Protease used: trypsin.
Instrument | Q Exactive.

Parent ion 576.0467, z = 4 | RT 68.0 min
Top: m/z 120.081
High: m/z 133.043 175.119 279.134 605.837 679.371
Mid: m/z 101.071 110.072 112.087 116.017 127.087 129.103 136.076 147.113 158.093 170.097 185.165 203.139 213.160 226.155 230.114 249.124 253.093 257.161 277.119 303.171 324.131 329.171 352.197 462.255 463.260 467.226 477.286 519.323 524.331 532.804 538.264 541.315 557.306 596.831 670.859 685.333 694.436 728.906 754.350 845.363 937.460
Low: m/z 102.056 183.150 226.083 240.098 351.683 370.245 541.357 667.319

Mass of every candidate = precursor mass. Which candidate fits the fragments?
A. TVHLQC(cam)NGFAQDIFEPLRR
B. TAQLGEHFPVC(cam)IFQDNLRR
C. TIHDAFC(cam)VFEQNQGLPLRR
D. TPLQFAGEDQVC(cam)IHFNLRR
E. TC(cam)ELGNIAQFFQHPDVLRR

(C)

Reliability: confident
Assigned peaks: immonium Q at 101.071; immonium E at 102.056; immonium H at 110.072; immonium R-NH3 at 112.087; immonium F at 120.081; immonium C(cam) at 133.043; y1-NH3 at 158.093; y1 at 175.119; int(FE-CO) at 249.124; int(HD) at 253.093; int(FE) at 277.119; int(HDA) at 324.131; b3 at 352.197; b4 at 467.226; y8++ at 477.286; y4-NH3 at 524.331; y9-NH3++ at 532.804; b5 at 538.264; y9++ at 541.315; y4 at 541.357; y10-H2O++ at 596.831; y10++ at 605.837; b6-H2O at 667.319; y11-NH3++ at 670.859; y11++ at 679.371; b6 at 685.333; y6-NH3 at 694.436; y12++ at 728.906; b7 at 845.363